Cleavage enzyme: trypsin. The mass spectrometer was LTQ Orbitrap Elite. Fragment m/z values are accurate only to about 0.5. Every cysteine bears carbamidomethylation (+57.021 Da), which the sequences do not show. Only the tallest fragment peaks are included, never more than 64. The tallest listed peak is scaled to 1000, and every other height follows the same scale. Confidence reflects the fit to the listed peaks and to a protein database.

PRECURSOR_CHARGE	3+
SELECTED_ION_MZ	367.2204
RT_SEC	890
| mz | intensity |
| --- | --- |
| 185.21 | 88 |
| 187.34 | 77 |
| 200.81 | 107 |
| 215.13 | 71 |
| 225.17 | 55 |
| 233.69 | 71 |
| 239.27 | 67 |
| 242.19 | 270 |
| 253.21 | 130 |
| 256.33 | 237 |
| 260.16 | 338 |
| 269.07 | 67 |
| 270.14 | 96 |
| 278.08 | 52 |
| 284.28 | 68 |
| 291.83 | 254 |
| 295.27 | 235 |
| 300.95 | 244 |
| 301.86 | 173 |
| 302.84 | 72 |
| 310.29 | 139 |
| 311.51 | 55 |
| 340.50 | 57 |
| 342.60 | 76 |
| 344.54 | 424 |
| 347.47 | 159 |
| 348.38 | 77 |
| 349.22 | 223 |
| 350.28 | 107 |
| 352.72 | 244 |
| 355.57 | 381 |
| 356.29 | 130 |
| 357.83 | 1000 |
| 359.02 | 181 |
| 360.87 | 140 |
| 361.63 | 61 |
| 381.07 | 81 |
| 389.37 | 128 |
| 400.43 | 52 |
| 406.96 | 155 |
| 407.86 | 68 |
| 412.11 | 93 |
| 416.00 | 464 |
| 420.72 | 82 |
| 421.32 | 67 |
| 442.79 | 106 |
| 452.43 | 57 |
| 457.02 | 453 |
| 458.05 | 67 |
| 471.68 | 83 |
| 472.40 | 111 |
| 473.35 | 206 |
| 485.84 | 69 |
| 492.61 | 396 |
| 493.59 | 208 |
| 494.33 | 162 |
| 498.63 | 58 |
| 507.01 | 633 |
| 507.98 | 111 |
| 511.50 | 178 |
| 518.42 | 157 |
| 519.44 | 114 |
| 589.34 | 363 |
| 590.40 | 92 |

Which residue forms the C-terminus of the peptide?
K, lysine.

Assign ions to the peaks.
y3 389.37, y4 518.42, y5 589.34, y5^2+ 295.27, y7^2+ 416.00, b2 270.14, b4 511.50, b4^2+ 256.33, b5^2+ 291.83, b6^2+ 356.29, b7^2+ 420.72, b2-NH3 253.21, a2 or y2-H2O 242.19, y5 isotope 590.40

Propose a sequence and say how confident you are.
LRLQAEELK
Estimated probability: 0.99

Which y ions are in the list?
y3, y4, y5 and y7.

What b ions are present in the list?
b2, b4, b5, b6 and b7.

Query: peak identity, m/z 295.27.
The peak at m/z 295.27 is y5^2+: the last 5 residues (AEELK), charge 2+.